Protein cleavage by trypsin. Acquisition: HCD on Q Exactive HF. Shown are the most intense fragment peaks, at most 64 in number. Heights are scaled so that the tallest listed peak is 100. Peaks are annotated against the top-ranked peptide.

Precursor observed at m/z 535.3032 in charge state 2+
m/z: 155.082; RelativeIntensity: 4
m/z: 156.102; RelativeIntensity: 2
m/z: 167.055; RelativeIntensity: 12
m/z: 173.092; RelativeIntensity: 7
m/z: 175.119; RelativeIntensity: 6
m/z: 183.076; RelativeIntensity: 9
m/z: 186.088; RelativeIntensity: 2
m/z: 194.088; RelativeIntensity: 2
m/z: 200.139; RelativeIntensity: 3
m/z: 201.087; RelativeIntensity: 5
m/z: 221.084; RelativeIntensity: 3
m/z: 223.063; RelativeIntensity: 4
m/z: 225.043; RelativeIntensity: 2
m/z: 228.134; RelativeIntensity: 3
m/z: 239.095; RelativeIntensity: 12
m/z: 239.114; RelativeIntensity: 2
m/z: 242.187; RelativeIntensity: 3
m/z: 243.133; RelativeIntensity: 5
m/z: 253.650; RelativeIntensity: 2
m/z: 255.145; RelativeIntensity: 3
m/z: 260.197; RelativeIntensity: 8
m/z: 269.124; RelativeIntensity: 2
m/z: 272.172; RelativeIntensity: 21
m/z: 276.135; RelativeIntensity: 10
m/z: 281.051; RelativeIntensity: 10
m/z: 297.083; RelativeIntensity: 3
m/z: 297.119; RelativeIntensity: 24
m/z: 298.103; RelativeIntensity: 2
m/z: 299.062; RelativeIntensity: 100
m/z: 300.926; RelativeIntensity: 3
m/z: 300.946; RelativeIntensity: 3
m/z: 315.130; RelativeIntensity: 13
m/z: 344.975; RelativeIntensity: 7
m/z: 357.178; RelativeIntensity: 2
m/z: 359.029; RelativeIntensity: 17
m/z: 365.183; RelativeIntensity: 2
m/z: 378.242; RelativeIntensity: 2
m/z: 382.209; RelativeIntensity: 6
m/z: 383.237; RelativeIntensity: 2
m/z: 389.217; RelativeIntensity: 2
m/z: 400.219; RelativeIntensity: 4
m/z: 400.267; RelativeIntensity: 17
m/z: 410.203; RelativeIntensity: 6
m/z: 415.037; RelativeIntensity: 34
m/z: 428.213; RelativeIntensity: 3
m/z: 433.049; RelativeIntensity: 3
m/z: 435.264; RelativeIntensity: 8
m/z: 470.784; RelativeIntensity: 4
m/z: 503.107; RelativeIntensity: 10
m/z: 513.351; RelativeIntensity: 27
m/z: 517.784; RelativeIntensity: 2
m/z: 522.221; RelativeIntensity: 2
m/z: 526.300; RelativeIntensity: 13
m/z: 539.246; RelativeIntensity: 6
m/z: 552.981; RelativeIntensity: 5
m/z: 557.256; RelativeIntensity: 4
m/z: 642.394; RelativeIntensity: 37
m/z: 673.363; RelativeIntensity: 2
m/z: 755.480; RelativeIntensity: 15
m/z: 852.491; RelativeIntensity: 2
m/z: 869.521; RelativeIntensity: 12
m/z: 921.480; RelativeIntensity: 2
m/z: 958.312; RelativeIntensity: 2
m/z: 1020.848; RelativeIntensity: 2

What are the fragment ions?
173.09: a2
175.12: y1
183.08: b2-18
186.09: internal-AN
200.14: internal-NL-28
201.09: b2
228.13: internal-NL
242.19: internal-IK
243.13: internal-LE
255.15: y2-17
272.17: y2
297.12: b3-18
298.10: b3-17
315.13: b3
357.18: internal-NLE
378.24: y6(2+)
383.24: y3-17
400.22: a4
400.27: y3
410.20: b4-18
428.21: b4
435.26: y7(2+)
470.78: y8(2+)
513.35: y4
526.30: parent-18(2+)
539.25: b5-18
557.26: b5
642.39: y5
755.48: y6
852.49: y7-17
869.52: y7

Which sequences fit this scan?
1. EANLEIKPR [very strong, 99%]

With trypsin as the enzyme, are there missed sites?
Zero missed sites.

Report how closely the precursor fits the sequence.
Theory gives m/z 535.3037; the error is then -0.9 ppm.

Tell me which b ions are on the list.
b2, b3, b4 and b5.

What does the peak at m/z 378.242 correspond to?
m/z 378.242: y6(2+), the last 6 residues (LEIKPR), charge 2+.